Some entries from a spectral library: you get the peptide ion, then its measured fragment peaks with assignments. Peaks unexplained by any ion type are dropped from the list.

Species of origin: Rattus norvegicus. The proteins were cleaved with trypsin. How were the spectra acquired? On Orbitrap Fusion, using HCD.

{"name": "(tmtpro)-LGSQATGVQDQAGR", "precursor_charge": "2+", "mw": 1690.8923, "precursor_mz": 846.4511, "mzs": [158.093, 175.119, 305.215, 390.304, 413.226, 414.210, 418.299, 431.236, 475.320, 546.264, 562.352, 690.411, 761.448, 830.412, 919.518, 931.458, 1002.496, 1018.584, 1217.583, 1274.608], "intensities": [11, 35, 33, 32, 9, 12, 48, 100, 12, 9, 12, 14, 21, 19, 12, 18, 12, 10, 9, 40], "annotation": ["y1-NH3", "y1", "whole tag", "a1", "y4-H2O", "y4-NH3", "b1", "y4", "b2", "y5", "b3", "b4", "b5", "y8", "b7", "y9", "y10", "b8", "y12", "y13"]}
Probability: 0.99